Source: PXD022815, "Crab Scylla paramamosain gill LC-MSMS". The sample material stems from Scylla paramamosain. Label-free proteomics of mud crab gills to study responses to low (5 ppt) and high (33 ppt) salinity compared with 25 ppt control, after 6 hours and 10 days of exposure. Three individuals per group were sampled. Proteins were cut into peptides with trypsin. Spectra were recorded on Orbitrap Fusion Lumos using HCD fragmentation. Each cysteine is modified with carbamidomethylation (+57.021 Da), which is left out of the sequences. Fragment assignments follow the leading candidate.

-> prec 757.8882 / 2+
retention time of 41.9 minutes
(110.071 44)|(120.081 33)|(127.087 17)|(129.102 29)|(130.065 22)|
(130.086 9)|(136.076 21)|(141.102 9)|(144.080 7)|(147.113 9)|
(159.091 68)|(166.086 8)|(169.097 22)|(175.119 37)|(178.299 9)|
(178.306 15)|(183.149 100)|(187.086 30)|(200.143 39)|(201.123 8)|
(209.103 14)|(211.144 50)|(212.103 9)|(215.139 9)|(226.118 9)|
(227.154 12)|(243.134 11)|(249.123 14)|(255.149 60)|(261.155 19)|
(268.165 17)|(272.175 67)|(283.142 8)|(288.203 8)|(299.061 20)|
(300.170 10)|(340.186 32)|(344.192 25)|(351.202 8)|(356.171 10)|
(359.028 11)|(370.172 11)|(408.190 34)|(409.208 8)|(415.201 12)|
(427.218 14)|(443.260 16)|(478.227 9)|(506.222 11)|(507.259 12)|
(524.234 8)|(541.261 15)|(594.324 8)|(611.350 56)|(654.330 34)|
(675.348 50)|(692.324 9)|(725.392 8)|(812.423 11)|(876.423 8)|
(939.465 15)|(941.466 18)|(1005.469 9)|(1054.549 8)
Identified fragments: 147.113: y1, 261.155: y2, 408.190: y3, 507.259: y4, 675.348: y6, 876.423: y8, 1005.469: y9, 300.170: b2, 129.102: y1-H2O, 130.086: y1-NH3, 344.192: y3-CH4SO, 443.260: y4-CH4SO, 611.350: y6-CH4SO, 725.392: y7-CH4SO, 812.423: y8-CH4SO, 941.466: y9-CH4SO, 1054.549: y10-CH4SO, 272.175: a2, 268.165: int(PAV), 283.142: int(NPA), 340.186: int(PLE), 370.172: int(SNPA), 415.201: int(PAVM(ox)), 427.218: int(PLES), 541.261: int(PLESN), 159.091: imm W
Ranked matches:
- WLPLESNPAVM(ox)NK, probability 99%
Elemental formula: C68H107N17O20S
Calculated mass: 1513.7599 Da
Error: +1.3 ppm
Bond coverage: 8 of 12
Measured neutral mass: 1513.762 Da
Order not fixed by the main ion series: W1-L2, P3-L4, S6-N7, P8-A9